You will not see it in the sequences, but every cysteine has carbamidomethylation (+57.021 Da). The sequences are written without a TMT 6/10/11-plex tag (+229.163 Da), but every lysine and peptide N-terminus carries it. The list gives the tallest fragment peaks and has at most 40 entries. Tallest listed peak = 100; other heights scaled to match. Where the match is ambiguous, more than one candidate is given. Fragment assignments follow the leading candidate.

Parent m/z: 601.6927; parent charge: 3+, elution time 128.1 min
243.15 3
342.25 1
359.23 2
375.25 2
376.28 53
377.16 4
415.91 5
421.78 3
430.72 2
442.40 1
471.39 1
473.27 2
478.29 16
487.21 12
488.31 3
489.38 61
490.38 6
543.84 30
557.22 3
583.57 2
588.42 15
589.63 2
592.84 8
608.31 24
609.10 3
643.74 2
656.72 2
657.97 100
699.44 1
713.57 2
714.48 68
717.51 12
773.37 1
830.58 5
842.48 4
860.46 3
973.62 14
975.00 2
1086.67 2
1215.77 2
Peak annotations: y1 +K at 376.28, y2 +I at 489.38, y3 +V at 588.42, y4 +E at 717.51, y5 +I at 830.58, y5²⁺ at 415.91, b3 +NNV at 557.22, b5 +TD at 773.37, b6 +S at 860.46, b6²⁺ at 430.72, b7 +I at 973.62, b7²⁺ at 487.21, b8 +I at 1086.67, b8²⁺ at 543.84, b9 +E at 1215.77, b9²⁺ at 608.31, b10²⁺ +V at 657.97, b11²⁺ +I at 714.48, y2-H2O at 471.39, b6-H2O at 842.48, b6-H2O²⁺ at 421.78, b7-H2O²⁺ at 478.29, y1 iso1 at 377.16, y2 iso1 at 490.38
Plausible peptides:
1. NNVTDSIIEVIK	0.99
Molecular formula: C74[13C]8H141N17[15N]2O25 | Error: +0.4 ppm | Intensity explained: 92% | Protein: Nucleoside diphosphate kinase (PAPYR_7175, A0ABQ8UDL7) | Protein positions: 19-30 | Taxon: Paratrimastix pyriformis | Measured neutral mass: 1802.056 Da

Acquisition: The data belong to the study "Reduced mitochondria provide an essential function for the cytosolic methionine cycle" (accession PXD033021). The sample was obtained from Paratrimastix pyriformis. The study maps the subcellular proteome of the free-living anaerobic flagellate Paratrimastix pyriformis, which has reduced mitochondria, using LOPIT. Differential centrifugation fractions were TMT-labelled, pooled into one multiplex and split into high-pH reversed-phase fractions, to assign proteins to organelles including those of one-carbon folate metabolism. Sample details: material: cells; tmt channels: differential centrifugation subcellular fractions (LOPIT). Digestion of the proteins employed trypsin. Peptides were fragmented with CID and the spectra were recorded on Orbitrap Fusion. Fragment m/z values are accurate only to about 0.5.